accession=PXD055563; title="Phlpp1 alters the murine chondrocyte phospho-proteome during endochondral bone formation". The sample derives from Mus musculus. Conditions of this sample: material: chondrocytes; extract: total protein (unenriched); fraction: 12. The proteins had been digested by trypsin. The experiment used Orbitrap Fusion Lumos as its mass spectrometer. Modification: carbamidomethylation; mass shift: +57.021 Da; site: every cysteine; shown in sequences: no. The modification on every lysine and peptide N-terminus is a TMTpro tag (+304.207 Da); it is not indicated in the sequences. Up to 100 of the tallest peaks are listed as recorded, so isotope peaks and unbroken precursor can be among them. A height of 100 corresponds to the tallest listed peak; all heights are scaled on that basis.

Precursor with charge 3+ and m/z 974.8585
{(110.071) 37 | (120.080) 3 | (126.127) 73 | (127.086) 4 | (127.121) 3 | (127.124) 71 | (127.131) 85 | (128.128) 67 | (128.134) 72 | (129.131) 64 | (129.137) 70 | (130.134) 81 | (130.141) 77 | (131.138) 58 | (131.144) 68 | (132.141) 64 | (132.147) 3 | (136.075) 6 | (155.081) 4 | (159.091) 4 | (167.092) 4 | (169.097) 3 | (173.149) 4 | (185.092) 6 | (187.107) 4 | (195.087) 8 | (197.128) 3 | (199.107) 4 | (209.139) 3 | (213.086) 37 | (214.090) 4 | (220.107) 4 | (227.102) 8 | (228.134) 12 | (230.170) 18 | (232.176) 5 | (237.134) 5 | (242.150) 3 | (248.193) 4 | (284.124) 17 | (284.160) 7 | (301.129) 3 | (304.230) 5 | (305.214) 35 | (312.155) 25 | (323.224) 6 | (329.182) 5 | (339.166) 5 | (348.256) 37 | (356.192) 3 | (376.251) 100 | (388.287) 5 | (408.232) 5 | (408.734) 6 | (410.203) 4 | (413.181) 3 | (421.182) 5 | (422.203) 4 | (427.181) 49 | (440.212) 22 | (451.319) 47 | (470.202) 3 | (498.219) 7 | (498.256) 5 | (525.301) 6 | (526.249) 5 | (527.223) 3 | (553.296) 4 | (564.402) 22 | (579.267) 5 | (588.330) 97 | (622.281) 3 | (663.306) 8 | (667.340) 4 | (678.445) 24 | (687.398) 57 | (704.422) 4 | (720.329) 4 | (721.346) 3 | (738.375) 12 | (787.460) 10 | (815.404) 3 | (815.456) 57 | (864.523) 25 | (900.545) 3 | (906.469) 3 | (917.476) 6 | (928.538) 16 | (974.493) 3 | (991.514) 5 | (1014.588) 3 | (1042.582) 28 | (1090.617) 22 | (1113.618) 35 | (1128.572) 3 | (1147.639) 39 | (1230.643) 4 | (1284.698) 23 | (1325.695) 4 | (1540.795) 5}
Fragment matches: y1 at 451.319, y2 at 564.402, y3 at 678.445, y4 at 864.523, y6 at 1090.617, y7 at 1147.639, y8 at 1284.698, b1 at 376.251, b3 at 588.330, b4 at 687.398, b5 at 815.456, b6 at 928.538, b7 at 1042.582, b8 at 1113.618, b10 at 1325.695, a1 at 348.256, a5 at 787.460, a6 at 900.545, a7 at 1014.588, internal GP-CO at 127.086, internal GP at 155.081, internal HG-CO at 167.092, internal AP at 169.097, internal PD-CO at 185.092, internal HG at 195.087, internal PE-CO at 199.107, internal VH-CO at 209.139, internal PD at 213.086, internal PE at 227.102, internal VQ at 228.134, internal VH at 237.134, internal QL at 242.150, internal APD at 284.124, internal WN at 301.129, internal PDV at 312.155, internal QLN at 356.192, internal PEW at 413.181, internal HGPE at 421.182, internal PDVD at 427.181, internal PDVQ at 440.212, internal GPEW at 470.202, internal PDVDV at 526.249, internal PEWN at 527.223, internal PDVQL at 553.296, internal PDVDVH at 663.306, internal PDVQLN at 667.340, immonium H at 110.071, immonium W at 159.091, intact tag at 305.214, reporter ion at 126.127, reporter ion at 127.121, reporter ion at 127.124, reporter ion at 127.131, reporter ion at 128.128, reporter ion at 128.134, reporter ion at 129.131, reporter ion at 129.137, reporter ion at 130.134, reporter ion at 130.141, reporter ion at 131.138, reporter ion at 131.144, reporter ion at 132.141, reporter ion at 132.147, internal PD isotope at 214.090
Possible identities: {"APDVQLNAPDVDVHGPEWNLK": "firm"}
Modified residues: only the fixed ones; Formula: C119[13C]14H206N30[15N]4O39; Theoretical neutral mass: 2921.5533 Da; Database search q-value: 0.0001; Species: Mus musculus; Residues whose order the peaks leave open: P2-D3, P9-D10, V11-V13, P16-E17